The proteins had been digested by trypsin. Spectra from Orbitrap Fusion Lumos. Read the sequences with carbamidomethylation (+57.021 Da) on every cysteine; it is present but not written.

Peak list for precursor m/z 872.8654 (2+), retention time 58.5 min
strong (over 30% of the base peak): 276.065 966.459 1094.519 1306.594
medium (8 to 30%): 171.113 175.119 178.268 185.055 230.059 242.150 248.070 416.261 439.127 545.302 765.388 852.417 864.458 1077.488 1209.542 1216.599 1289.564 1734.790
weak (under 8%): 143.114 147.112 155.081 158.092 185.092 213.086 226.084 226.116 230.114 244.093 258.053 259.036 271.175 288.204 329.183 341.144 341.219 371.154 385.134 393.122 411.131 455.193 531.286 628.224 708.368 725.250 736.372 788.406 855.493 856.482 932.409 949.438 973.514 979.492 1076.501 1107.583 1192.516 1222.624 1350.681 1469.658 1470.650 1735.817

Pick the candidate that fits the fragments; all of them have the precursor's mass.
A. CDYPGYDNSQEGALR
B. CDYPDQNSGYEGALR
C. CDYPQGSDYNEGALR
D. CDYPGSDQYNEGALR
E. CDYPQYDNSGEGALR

Candidate B, CDYPDQNSGYEGALR.

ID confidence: near certain, 99%
Peaks accounted for: 158.092 y1-NH3, 175.119 y1, 185.092 internal-PD-CO, 213.086 internal-PD, 242.150 internal-GAL, 244.093 internal-DQ, 248.070 a2, 258.053 b2-H2O, 271.175 y2-NH3, 276.065 b2, 288.204 y2, 341.144 internal-PDQ, 411.131 a3, 416.261 y4, 439.127 b3, 545.302 y5, 708.368 y6, 765.388 y7, 852.417 y8, 949.438 y9-NH3, 966.459 y9, 1076.501 y10-H2O, 1077.488 y10-NH3, 1094.519 y10, 1192.516 y11-NH3, 1209.542 y11, 1289.564 y12-NH3, 1306.594 y12, 1469.658 y13, 1470.650 y13+i